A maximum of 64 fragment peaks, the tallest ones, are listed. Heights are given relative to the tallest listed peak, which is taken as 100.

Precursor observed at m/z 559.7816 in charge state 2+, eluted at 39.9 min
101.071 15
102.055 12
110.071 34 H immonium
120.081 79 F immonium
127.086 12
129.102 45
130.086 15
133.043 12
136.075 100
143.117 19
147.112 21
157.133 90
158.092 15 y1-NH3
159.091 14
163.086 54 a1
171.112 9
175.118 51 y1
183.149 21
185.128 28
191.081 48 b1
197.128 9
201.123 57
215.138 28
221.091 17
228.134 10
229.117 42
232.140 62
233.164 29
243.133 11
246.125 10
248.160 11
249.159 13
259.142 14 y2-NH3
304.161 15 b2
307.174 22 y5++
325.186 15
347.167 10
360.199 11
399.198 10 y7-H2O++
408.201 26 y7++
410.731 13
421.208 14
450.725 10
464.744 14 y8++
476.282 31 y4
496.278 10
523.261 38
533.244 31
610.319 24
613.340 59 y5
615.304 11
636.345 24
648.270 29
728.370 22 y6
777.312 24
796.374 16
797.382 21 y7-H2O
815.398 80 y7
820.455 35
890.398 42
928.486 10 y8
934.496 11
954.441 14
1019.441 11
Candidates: {"(carb)-FISDHSITR": "85%"}
PTMs: carbamylation on the N-terminus | Molecular formula: C48H75N15O16 | Error: -2.7 ppm | Cleavages seen: 6 of 8 | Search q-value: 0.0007 | From protein: Scavenger receptor cysteine-rich domain-containing protein DMBT1 (DMBT1, Q9UGM3) | Position in protein: 2099-2107 | Protein's organism: Homo sapiens | Order not fixed by the main ion series: S6-T8

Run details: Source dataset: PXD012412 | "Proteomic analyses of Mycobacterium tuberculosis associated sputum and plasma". The study's record names Mycobacterium tuberculosis and Homo sapiens. Conditions of this sample: extract: FASP tryptic digest. Digest: trypsin. Mass spectrometer Q Exactive, fragmentation HCD.